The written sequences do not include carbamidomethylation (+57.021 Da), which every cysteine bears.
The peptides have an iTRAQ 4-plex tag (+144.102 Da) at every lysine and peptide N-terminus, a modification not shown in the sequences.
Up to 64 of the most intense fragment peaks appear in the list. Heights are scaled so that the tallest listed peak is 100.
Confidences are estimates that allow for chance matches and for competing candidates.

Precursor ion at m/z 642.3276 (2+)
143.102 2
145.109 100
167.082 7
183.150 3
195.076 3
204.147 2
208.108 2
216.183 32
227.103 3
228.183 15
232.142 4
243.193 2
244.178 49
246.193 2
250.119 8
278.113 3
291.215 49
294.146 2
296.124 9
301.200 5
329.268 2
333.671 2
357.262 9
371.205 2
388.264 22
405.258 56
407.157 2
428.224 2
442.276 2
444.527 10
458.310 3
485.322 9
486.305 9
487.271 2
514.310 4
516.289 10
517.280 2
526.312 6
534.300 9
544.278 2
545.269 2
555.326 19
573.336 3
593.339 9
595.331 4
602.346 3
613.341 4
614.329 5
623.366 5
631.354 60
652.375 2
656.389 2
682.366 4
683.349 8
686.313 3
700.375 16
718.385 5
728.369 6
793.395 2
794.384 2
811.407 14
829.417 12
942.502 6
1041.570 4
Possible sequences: {"VLES(ph)PENK": "99%"}
Chemical formula: C47[13C]6H91N12[15N]2O20P
Backbone bonds with an ion: 7 of 7
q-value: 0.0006
Protein match: EH domain-binding protein 1-like protein 1 (EHBP1L1, Q8N3D4)
Location: 961-968
Measured neutral mass: 1282.641 Da
Assignments: y1 = 291.215; y2 = 405.258; y3 = 534.300; y4 = 631.354; b1 = 244.178; b2 = 357.262; b3 = 486.305; y3-H2O = 516.289; y4-H2O = 613.341; y4-NH3 = 614.329; y5-H3PO4 = 700.375; y6-H3PO4 = 829.417; y7-H3PO4 = 942.502; b4-H3PO4 = 555.326; b5-H3PO4 = 652.375; a1 = 216.183; a2 = 329.268; a3 = 458.310; prec-H3PO4++ = 593.339; internal PE = 227.103; intact tag = 145.109

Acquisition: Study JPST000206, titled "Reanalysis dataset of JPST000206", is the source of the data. The biological source of the sample is Homo sapiens. Sample details: strain: HCT116; material: cells; extract: IMAC phosphopeptide enrichment; itraq mix: metastatic clone (116, 117) and non-metastatic parent clone (114, 115). Proteins were proteolysed with trypsin. What were the spectra measured on? LTQ Orbitrap Velos.